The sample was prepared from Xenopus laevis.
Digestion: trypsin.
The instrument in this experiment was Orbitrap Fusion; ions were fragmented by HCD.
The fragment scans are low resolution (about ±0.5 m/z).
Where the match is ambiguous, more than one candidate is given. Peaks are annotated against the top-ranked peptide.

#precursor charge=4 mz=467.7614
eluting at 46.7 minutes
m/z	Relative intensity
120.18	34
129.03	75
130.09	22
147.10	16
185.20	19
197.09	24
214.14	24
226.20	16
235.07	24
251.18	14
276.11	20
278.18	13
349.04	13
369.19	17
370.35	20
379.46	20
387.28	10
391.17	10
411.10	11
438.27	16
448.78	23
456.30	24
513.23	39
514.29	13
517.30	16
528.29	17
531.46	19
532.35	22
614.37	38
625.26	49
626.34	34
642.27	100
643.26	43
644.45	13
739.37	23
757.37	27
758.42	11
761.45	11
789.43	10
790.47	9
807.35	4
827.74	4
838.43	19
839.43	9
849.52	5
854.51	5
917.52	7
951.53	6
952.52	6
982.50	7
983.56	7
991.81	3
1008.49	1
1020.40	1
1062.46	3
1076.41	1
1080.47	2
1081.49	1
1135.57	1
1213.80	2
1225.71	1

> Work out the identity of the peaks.
147.10,y1+
278.18,y2+
391.17,y3+
528.29,y4+
625.26,y5+
739.37,y6+
370.35,y6++
838.43,y7+
951.53,y8+
807.35,y14++
369.19,b3+
185.20,b3++
456.30,b4+
513.23,b5+
642.27,b6+
789.43,b7+
917.52,b8+
1062.46,y9-NH3+
438.27,b4-H2O+
129.03,a1+ or y1-H2O+
120.18,immonium F
514.29,b5+ 13C
643.26,b6+ 13C
839.43,y7+ 13C

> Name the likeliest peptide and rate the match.
RVLSGEFQIVNPHLMK
How sure: near certain

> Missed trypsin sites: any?
Number missed: 1, directly after R1.